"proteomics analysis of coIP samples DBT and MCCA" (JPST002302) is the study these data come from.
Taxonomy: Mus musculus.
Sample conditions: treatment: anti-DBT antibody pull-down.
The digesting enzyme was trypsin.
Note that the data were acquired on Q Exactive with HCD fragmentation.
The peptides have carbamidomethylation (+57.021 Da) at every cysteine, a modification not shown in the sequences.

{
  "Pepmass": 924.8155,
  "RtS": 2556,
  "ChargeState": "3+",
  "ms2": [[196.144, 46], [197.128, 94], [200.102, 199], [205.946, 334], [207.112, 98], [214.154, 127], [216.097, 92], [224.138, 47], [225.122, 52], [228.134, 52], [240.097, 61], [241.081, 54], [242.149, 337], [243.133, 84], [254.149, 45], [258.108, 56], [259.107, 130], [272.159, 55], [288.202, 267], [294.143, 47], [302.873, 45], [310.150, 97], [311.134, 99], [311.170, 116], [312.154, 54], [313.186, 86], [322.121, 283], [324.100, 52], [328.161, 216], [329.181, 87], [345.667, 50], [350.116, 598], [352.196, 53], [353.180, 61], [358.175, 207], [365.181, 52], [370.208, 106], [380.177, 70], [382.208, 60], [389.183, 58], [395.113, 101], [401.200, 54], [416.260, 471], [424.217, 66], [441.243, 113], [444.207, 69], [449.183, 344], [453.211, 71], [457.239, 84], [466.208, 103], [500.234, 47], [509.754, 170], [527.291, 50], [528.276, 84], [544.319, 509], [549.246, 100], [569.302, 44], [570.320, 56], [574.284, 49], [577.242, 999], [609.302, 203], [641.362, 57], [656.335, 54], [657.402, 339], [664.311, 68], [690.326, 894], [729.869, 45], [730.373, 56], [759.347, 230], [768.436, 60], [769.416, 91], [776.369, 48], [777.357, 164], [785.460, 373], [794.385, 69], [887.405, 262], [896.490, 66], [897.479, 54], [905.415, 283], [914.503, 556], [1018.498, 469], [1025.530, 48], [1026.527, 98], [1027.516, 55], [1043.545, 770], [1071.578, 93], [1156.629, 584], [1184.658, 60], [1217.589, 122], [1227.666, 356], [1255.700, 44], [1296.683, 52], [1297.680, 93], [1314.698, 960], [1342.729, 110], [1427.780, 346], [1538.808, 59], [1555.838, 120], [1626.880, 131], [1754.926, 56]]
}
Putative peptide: [Delta:H(2)C(2)]-YCVQLSQIQAQISALEEQLQQIR
Probability: 0.85
Runners-up: another sequence or form (confidence 0.15)
PTMs: an acetaldehyde adduct on the N-terminus; Error: -1.1 ppm; Share of listed intensity explained: 79%; Bond coverage: 20 of 22; Protein: Keratin, type I cytoskeletal 10 (KRT10, P13645); Order taken from the database: Y1-C2, I22-R23
What each peak is: 577.242 b4, 1314.698 y11, 690.326 b5, 1043.545 y8, 350.116 b2, 1156.629 y9, 914.503 y7, 544.319 y4, 416.260 y3, 1018.498 b8, 785.460 y6, 1227.666 y10, 1427.780 y12, 449.183 b3, 657.402 y5, 242.149 internal QL, 322.121 a2, 905.415 b7, 288.202 y2, 887.405 b7-H2O, 759.347 b6-H2O, 328.161 internal QAQ, 200.102 internal QA, 777.357 b6, 1626.880 y14, 214.154 internal QL-CO, 1217.589 b10, 1555.838 y13, 311.170 internal QLS-H2O, 441.243 internal QIQA, 370.208 internal QIQ, 549.246 a4, 1026.527 y8-NH3, 1297.680 y11-NH3, 216.097 internal SQ, 769.416 y13-H2O²⁺, 329.181 internal QLS, 313.186 internal IQA, 457.239 internal QLSQ, 243.133 internal LE, 896.490 y7-H2O, 240.097 internal EQ-H2O, 768.436 y6-NH3, 1538.808 y13-NH3, 258.108 internal EQ, 1754.926 y15, 272.159 internal ISA, 401.200 internal SALE, 897.479 y7-NH3, 228.134 internal VQ, 225.122 internal LE-H2O, 1296.683 y11-H2O, 527.291 y4-NH3, 1025.530 y8-H2O, 500.234 internal LEEQ, 254.149 internal ISA-H2O